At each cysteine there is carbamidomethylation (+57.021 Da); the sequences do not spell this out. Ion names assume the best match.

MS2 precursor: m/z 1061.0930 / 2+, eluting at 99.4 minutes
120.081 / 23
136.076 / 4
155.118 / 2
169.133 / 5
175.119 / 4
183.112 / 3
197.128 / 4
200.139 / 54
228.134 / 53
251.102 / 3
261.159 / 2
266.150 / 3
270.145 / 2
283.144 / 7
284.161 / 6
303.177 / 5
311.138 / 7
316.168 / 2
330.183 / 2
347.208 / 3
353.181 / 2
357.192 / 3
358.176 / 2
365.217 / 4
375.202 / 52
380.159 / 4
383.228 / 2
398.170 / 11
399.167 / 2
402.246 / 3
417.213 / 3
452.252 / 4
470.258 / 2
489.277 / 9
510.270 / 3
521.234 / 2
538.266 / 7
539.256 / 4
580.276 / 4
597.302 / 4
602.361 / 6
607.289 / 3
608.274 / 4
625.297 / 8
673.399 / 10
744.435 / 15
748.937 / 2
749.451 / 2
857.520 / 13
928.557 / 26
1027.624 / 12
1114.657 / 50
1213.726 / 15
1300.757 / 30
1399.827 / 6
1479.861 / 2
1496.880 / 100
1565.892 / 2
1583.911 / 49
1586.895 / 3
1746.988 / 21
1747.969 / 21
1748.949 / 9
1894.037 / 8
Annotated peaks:
1496.880	y16
200.139	a2
228.134	b2
375.202	b3
1114.657	y12
1583.911	y17
1300.757	y14
928.557	y10
120.081	immonium F
1746.988	y18
744.435	y8
1213.726	y13
857.520	y9
1027.624	y11
398.170	internal-FYS
673.399	y7
489.277	y5
625.297	b5
1894.037	y19
311.138	internal-FY
283.144	internal-FY-28
538.266	b4
1399.827	y15
284.161	internal-SPV
602.361	y6
303.177	y3
169.133	internal-PV-28
136.076	immonium Y
597.302	a5
175.119	y1
197.128	internal-PV
608.274	b5-17
380.159	internal-FYS-18
266.150	internal-SPV-18
251.102	internal-YS
402.246	y4
347.208	a3
607.289	b5-18
357.192	b3-18
510.270	a4
521.234	b4-17
470.258	internal-PVSVS
1479.861	y16-17
1565.892	y17-18
358.176	b3-17
383.228	internal-PVSV
748.937	y16^2
261.159	internal-IF
Best match: NIFYSPVSVSVALAALSVGAR, almost certain
PTMs: none
Theoretical neutral mass: 2120.1630 Da
Precursor mass error: +4.0 ppm
Intensity explained: 91%
Backbone bonds with an ion: 18 of 20
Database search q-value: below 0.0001
From protein: Thyroxine-binding globulin (LOC127375470, A0A8P4KNY5)
Organism: Dicentrarchus labrax
Precursor neutral mass: 2120.171 Da
Order not shown by the fragments: N1-I2, G19-A20

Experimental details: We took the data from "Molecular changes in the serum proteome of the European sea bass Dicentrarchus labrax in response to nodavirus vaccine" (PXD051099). This one is from Dicentrarchus labrax. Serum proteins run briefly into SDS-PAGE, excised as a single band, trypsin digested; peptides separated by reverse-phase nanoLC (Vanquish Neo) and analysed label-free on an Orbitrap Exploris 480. Experimental condition: material: blood serum. For digestion, trypsin was used. The mass spectrometer used for acquisition was Orbitrap Exploris 480.